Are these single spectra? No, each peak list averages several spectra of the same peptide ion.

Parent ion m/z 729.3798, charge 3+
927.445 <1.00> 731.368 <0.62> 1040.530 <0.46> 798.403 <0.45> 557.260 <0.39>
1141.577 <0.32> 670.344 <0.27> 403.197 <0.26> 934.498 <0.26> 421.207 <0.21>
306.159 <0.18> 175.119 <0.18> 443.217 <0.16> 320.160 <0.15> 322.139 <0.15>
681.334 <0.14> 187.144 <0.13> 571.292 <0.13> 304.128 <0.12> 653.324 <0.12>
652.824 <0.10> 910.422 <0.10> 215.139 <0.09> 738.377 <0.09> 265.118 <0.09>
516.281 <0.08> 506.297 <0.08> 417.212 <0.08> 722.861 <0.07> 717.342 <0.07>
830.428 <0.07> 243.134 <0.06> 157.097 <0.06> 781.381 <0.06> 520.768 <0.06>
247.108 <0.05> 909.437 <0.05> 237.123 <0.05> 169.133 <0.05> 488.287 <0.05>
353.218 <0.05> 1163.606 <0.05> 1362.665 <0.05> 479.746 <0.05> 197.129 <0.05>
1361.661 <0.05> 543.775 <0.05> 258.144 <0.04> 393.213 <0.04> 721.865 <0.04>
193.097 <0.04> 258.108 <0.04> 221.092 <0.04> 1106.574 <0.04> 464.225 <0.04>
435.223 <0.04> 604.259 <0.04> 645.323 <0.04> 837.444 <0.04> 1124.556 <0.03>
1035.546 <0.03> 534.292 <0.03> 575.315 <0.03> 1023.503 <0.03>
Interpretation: GRVEQRVGYTIEQINHMR
Reliability: 0.99
Modifications: none
Formula: C92H152N32O28S
Share of listed intensity explained: 71%
Bond coverage: 11 of 17
From protein: Protein SopA (sopA, P62556)
Protein positions: 74-91
Taxon: Escherichia coli
Fragment annotation: 157.097 is internal VG, 175.119 is y_1, 187.144 is internal TI-CO, 193.097 is internal GY-CO, 197.129 is internal TI-H2O, 215.139 is internal TI, 221.092 is internal GY, 237.123 is internal YT-CO, 243.134 is internal IE, 247.108 is internal YT-H2O, 258.108 is internal EQ, 265.118 is internal YT, 304.128 is internal GYT-H2O, 306.159 is y_2, 320.160 is internal VGY, 322.139 is internal GYT, 421.207 is internal VGYT, 435.223 is internal GYTI, 443.217 is y_3, 464.225 is y_7^2, 520.768 is y_8^2, 557.260 is y_4, 571.292 is y_9^2, 652.824 is y_10^2, 653.324 is y_5-NH3, 670.344 is y_5, 681.334 is y_11^2, 721.865 is y_12-H2O^2, 781.381 is y_6-NH3, 798.403 is y_6, 909.437 is y_7-H2O, 910.422 is y_7-NH3, 927.445 is y_7, 1023.503 is y_8-NH3, 1040.530 is y_8, 1124.556 is y_9-NH3, 1141.577 is y_9, 1361.661 is y_11, 1362.665 is y_11 isotope

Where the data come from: In terms of species, the sample is from Escherichia coli. Fragmented by HCD.